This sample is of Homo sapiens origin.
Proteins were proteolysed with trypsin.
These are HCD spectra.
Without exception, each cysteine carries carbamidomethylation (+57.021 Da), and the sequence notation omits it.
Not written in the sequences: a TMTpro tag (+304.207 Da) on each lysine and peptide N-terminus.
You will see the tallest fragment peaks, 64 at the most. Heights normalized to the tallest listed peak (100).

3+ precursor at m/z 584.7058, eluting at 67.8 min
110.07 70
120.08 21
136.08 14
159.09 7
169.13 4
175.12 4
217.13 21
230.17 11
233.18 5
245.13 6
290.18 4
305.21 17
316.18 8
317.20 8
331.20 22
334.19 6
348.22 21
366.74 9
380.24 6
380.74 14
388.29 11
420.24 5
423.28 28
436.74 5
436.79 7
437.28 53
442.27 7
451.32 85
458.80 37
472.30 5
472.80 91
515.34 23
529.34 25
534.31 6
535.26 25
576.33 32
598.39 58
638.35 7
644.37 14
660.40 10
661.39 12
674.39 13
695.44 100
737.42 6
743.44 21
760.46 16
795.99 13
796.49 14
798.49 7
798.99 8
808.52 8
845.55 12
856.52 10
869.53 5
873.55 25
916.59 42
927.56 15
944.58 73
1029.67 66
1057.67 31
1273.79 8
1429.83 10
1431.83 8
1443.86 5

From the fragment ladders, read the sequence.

Since the precursor at m/z 584.7058 has charge 3+, its neutral mass is 1751.096 Da.

From the C-terminus, the y series, with water plus one proton (19.018) as its origin:
y1 451.32: +432.30 = K(+304.21)
y2 598.39: +147.07 = F
y3 695.44: +97.05 = P
y4 808.52: +113.08 = L/I
From: last y ion; to: whole peptide (MH+); difference: 943.58 = an unread stretch

b series, read from the N-terminus, beginning at a proton (1.007):
b? 661.39: +660.38 = an unread stretch
b? 760.46: +99.07 = V
b? 873.55: +113.09 = L/I
b? 944.58: +71.03 = A
b? 1057.67: +113.09 = L/I
Gap from the last b ion to MH+ - H2O: 676.42 = an unread stretch

From these steps alone: <660.38>VLALPFK. I and L are not distinguished.

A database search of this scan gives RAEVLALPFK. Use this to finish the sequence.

(tmtpro)-RAE accounts for the 660.38 gap (calc. 660.388).
The whole peptide comes to 1751.095 Da, against 1751.096 measured.

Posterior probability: 99%
Fragment matches: 120.08 (imm. F), 217.13 (internal PF-28), 245.13 (internal PF), 305.21 (intact tag), 331.20 (b(3)^2), 348.22 (y(3)^2), 380.74 (b(4)^2), 437.28 (b(5)^2), 451.32 (y(1)), 472.80 (b(6)^2), 529.34 (b(7)^2), 598.39 (y(2)), 644.37 (b(3)-17), 661.39 (b(3)), 695.44 (y(3)), 743.44 (b(4)-17), 760.46 (b(4)), 808.52 (y(4)), 845.55 (a(5)), 856.52 (b(5)-17), 873.55 (b(5)), 916.59 (a(6)), 927.56 (b(6)-17), 944.58 (b(6)), 1029.67 (a(7)), 1057.67 (b(7)), 1273.79 (y(9)-18)